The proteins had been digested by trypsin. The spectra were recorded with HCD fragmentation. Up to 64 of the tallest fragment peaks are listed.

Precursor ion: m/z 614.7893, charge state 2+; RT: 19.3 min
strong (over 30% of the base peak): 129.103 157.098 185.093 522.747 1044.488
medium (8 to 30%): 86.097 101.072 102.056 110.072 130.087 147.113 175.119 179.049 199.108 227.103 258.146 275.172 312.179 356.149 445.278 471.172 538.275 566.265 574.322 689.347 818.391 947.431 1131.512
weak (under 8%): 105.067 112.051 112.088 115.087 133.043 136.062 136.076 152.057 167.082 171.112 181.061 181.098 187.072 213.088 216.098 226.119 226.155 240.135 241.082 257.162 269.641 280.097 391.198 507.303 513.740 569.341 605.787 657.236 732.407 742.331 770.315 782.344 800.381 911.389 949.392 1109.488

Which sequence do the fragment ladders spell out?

The 2+ precursor at m/z 614.7893 corresponds to a neutral mass of 1227.564 Da.

From a start of water plus a proton (19.018), the y ions read from the C-terminal end:
y1 147.113: +128.095 = K
y2 275.172: +128.059 = Q
y4 445.278: +170.106 = a gap that fits A + V, or G + L/I (order open)
y5 574.322: +129.044 = E
y6 689.347: +115.025 = D
y7 818.391: +129.044 = E
y8 947.431: +129.040 = E
y9 1044.488: +97.057 = P
y10 1131.512: +87.024 = S
From the last y ion to the whole peptide (MH+): 97.06 = P

So far the sequence reads PSPEEDE<170.106>QK, with masses in place of the unread parts.

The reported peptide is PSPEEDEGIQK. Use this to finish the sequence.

170.106: GI, 170.106 by calculation
Its calculated mass is 1227.562 Da, and the precursor gives 1227.564.

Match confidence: very strong
Ion assignments: 522.747 y9(2+) | 157.098 a2 | 185.093 b2 | 129.103 y1-H2O | 1044.488 y9 | 818.391 y7 | 147.113 y1 | 227.103 internal PE | 947.431 y8 | 86.097 Imm-L/I | 199.108 internal PE-CO | 566.265 y10(2+) | 130.087 y1-NH3 | 574.322 y5 | 258.146 y2-NH3 | 471.172 internal PEED | 275.172 y2 | 445.278 y4 | 101.072 Imm-Q | 689.347 y6 | 102.056 Imm-E | 1131.512 y10 | 356.149 internal PEE | 257.162 y2-H2O | 657.236 internal PEEDEG | 167.082 b2-H2O | 513.740 y9-H2O(2+) | 605.787 prec-H2O(2+) | 800.381 y7-H2O | 171.112 internal GI | 187.072 internal EG